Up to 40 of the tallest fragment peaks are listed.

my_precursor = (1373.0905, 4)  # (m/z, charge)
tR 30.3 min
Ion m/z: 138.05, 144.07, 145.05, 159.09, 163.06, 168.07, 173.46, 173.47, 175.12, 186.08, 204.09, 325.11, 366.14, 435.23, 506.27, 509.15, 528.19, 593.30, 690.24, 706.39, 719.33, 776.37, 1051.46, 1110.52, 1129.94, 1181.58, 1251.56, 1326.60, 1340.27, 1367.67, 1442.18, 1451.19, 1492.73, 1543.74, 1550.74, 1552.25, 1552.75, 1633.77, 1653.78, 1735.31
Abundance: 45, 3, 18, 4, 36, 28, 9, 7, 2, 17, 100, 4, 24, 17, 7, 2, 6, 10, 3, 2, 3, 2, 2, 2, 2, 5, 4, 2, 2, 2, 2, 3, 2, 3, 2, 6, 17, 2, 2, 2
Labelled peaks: no assignments
Best candidate: not identified

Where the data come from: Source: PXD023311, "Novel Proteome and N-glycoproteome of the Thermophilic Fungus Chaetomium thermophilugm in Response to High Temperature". The sample under study is from Thermochaetoides thermophila. Sample details: strain: CGMCC 3.17990; material: mycelium; medium: CCM medium; time: 3 days growth; temperature: 30, 50 and 55 °C mixed in one TMT set; fraction: 15. Digestion protease: trypsin. Spectra were recorded on Q Exactive Plus using HCD fragmentation.